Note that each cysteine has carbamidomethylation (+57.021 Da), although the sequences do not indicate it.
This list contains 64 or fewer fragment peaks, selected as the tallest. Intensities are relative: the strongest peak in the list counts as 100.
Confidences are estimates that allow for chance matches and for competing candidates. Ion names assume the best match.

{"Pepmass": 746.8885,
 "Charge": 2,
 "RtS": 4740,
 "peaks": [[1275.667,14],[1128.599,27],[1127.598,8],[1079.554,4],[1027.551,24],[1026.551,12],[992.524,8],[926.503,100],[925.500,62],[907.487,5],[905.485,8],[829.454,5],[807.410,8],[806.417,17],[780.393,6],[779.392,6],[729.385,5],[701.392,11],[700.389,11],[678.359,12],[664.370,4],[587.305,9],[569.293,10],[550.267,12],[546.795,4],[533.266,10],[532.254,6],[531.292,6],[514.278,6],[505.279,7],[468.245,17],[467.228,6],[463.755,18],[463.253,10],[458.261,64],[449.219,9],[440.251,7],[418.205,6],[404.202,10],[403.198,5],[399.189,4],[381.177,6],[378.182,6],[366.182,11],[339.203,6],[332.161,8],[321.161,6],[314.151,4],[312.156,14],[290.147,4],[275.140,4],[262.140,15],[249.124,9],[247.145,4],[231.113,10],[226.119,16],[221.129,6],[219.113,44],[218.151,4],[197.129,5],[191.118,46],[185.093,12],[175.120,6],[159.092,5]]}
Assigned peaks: y2 at 262.140, y4 at 458.261, y5 at 587.305, y6 at 700.389, y8 at 925.500, y8^2 at 463.253, y9 at 1026.551, y10 at 1127.598, b2 at 219.113, b3 at 366.182, b4 at 467.228, y4-H2O at 440.251, y5-H2O at 569.293, y8-H2O at 907.487, b4-H2O at 449.219, b5-H2O at 550.267, a2 at 191.118, internal PV at 197.129, internal FT-CO at 221.129, internal PQ at 226.119, internal FT-H2O at 231.113, internal FT at 249.124, internal PVD at 312.156, internal PQL at 339.203, internal PQLE at 468.245, internal PQLEPV at 664.370
Rank 1: AFFTTPQLEPVDK, 99%
Mods: none; Mass error: +1.0 ppm; Bond coverage: 8 of 12; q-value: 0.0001; Source protein: Zeta-carotene desaturase (CHLRE_07g314150v5, A8I647); Residues: 194-206; Taxon: Chlamydomonas reinhardtii

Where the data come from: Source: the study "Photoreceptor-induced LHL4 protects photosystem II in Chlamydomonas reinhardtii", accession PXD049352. This one is from Chlamydomonas reinhardtii. Protein digestion was performed with trypsin. Data were collected on Orbitrap Exploris 480.